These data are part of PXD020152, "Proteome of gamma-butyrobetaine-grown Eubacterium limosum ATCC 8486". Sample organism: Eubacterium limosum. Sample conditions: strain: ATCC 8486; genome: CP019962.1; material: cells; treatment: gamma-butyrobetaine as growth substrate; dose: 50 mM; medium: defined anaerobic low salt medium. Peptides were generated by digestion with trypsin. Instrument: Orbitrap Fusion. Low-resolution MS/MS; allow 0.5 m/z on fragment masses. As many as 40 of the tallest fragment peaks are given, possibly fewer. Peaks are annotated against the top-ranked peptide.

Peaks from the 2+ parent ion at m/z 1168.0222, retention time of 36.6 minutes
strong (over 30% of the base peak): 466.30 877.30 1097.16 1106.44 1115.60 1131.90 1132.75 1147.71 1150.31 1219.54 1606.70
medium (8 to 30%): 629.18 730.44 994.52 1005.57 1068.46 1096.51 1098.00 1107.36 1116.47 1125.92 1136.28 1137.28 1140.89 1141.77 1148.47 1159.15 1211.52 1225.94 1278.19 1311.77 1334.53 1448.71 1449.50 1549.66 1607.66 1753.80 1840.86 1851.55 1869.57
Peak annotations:
- y4, 466.30
- y5 +Y, 629.18
- y6 +T, 730.44
- y7 +M[+15.9949], 877.30
- y8 +Q, 1005.57
- y9 +T, 1106.44
- y10 +L, 1219.54
- y11 +D, 1334.53
- y12 +N, 1448.71
- y13 +T, 1549.66
- y14 +G, 1606.70
- y15 +F, 1753.80
- y16 +S, 1840.86
- y17^2 +F, 994.52
- y18^2 +F, 1068.46
- y19^2 +E, 1132.75
- b10, 1116.47
- b11-H2O, 1211.52
- precursor-H2O^2, 1159.15
- y9 13C, 1107.36
- y14 13C, 1607.66
Sequence: AEFFSFGTNDLTQM[+15.9949]TYGFSR
ID confidence: firm
Mods: oxidation on M14 | Mass error: +1.5 ppm | Matched intensity: 52% | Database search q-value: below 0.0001 | Neutral mass: 2334.030 Da